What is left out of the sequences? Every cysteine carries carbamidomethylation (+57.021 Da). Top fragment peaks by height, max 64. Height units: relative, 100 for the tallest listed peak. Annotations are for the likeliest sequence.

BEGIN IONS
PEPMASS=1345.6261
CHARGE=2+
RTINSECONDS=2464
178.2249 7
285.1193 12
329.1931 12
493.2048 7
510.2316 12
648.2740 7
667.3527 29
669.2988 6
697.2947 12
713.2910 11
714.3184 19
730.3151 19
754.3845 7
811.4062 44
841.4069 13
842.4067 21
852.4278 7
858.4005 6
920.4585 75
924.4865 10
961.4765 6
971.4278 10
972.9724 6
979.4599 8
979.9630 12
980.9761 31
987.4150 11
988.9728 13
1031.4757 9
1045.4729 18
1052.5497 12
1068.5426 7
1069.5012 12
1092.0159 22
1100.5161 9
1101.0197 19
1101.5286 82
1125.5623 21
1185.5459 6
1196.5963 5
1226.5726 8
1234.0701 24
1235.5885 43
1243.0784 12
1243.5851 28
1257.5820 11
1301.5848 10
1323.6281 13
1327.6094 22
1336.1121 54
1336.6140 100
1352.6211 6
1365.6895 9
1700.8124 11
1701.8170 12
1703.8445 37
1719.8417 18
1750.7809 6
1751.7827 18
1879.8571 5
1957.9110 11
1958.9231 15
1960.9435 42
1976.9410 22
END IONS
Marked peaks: 329.19 y3 +GPR, 667.35 y7, 754.38 y8 +S, 811.41 y9 +G, 924.49 y10 +I, 1052.55 y12 +GA, 1365.69 y15 +GQQ, 1703.84 y19, 852.43 y19^2, 1960.94 y22 +P[+15.9949]GS, 980.98 y22^2, 1101.53 y25^2 +P[+15.9949]GA, 1243.59 y28^2 +P[+15.9949]GN, 730.32 b8, 987.42 b11 +P[+15.9949]GS, 1879.86 b21, 713.29 b8-17, 1336.61 precursor-18^2, 285.12 internal P[+15.9949]GN
Suggested sequence: GFP[+15.9949]GNP[+15.9949]GAP[+15.9949]GSP[+15.9949]GPAGQQGAIGSP[+15.9949]GPAGPR [35%]
Precursor neutral mass: 2689.238 Da

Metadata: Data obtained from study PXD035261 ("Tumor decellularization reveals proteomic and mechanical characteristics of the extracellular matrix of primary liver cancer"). The sample was sourced from Homo sapiens. The study characterizes the extracellular matrix of primary liver cancers (hepatocellular carcinoma and cholangiocarcinoma) by decellularizing tumor and adjacent liver tissue and profiling the matrix proteome, alongside mechanical testing. Tumor and adjacent non-tumor matrix scaffolds from patients were analyzed by label-free proteomics, some with repeat injections. Digested with trypsin. Acquisition details: instrument Orbitrap Fusion Lumos, fragmentation HCD.